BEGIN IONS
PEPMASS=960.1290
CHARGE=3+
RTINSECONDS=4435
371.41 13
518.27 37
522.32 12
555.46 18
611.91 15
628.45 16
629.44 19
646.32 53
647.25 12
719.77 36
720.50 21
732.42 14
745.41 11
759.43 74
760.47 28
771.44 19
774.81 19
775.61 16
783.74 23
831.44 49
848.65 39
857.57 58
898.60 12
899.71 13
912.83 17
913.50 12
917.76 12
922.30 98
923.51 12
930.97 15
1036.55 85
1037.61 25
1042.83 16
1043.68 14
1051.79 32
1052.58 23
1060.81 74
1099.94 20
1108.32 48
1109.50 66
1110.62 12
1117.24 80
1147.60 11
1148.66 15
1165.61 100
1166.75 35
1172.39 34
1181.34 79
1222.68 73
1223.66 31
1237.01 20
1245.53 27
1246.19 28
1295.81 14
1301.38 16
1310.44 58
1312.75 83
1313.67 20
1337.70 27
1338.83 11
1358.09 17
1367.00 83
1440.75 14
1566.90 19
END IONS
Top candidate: DSYRPIVDYIDTQFENYLQEELK
Posterior probability: 0.99
Calculated monoisotopic mass: 2877.3709 Da
Mass error: -2.0 ppm
Share of listed intensity explained: 75%
Backbone bonds with an ion: 16 of 22
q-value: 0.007
Source protein: Septin-8 (Septin8, B0BNF1)
Species: Rattus norvegicus
Observed mass: 2877.365 Da
Order taken from the database: D1-R4, P5-I6, D8-Y9, N16-Y17
Interpreted peaks:
- y4, 518.27
- y5, 646.32
- y6, 759.43
- y8, 1036.55
- y9, 1165.61
- y10, 1312.75
- y11, 1440.75
- y12 2+, 771.44
- b4, 522.32
- b6, 732.42
- b7, 831.44
- b9, 1109.50
- b9 2+, 555.46
- b10, 1222.68
- b10 2+, 611.91
- b11, 1337.70
- b12 2+, 719.77
- b13 2+, 783.74
- b14 2+, 857.57
- b17 2+, 1060.81
- b18 2+, 1117.24
- b19 2+, 1181.34
- b20 2+, 1245.53
- b21 2+, 1310.44
- b22 2+, 1367.00
- y9-H2O, 1147.60
- b14-H2O 2+, 848.65
- b15 2+ or y7, 922.30
- b22-NH3 2+ or b22-H2O 2+, 1358.09
- y5 isotope, 647.25
- y6 isotope, 760.47
- y8 isotope, 1037.61
- b9 isotope, 1110.62
- y9 isotope, 1166.75
- b10 isotope, 1223.66
- y10 isotope, 1313.67

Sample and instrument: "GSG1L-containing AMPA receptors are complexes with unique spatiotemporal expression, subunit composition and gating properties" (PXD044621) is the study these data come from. Organism of origin: Rattus norvegicus. Conditions of this sample: material: brain membranes; extract: affinity purified protein complexes, in-gel tryptic digest. The protein sample was treated with trypsin for digestion. Data acquired on LTQ Orbitrap Elite. MS2 resolution: low (0.5 m/z tolerance).